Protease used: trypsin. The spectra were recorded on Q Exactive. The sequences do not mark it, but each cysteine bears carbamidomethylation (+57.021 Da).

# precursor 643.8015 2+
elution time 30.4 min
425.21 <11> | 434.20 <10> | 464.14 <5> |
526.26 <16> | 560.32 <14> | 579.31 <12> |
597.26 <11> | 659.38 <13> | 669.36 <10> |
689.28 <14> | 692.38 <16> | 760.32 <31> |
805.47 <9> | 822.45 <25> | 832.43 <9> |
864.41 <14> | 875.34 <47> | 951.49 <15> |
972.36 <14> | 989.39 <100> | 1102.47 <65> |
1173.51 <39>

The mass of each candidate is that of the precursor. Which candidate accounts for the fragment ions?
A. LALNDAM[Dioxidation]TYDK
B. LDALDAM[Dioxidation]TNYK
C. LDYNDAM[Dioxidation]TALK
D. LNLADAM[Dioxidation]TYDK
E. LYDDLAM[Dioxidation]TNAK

A; LALNDAM[Dioxidation]TYDK. Matched b and y ion counts: 8 for A, 1 for B, 1 for C, 6 for D and 1 for E.

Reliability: 90%
Assigned peaks: y3 (425.21), NDAM[Dioxidation] internal (464.14), y4 (526.26), y5 (689.28), y6 (760.32), y7 (875.34), y8-NH3 (972.36), y8 (989.39), y9 (1102.47), y10 (1173.51)